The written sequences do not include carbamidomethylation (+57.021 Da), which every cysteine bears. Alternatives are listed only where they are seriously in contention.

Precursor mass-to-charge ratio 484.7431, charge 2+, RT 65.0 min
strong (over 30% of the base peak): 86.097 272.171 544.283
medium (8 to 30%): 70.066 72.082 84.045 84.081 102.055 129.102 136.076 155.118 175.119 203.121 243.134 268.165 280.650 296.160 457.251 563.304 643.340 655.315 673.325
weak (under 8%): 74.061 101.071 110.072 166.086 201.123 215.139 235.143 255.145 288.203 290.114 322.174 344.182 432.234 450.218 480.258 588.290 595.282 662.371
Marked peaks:
175.119 → y1
272.171 → y2
457.251 → y4
544.283 → y5
673.325 → y6
296.160 → b3
255.145 → y2-17
655.315 → y6-18
84.045 → a1
268.165 → a3
215.139 → LE-28 internal
243.134 → LE internal
70.066 → P immonium
86.097 → L/I immonium
101.071 → Q immonium
102.055 → E immonium
Possible identities:
  (-17.03)-QALESGQPR	0.99
Modifications: cyclisation to pyroglutamate on the N-terminus
Chemical formula: C40H65N13O15
Cleavages seen: 5 of 8
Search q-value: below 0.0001
Measured neutral mass: 967.472 Da

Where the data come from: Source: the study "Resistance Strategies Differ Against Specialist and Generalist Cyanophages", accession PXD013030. Sample details: organism: Synechococcus; treatment: uninfected. The protein sample was treated with trypsin for digestion. Mass spectrometer Q Exactive, fragmentation HCD.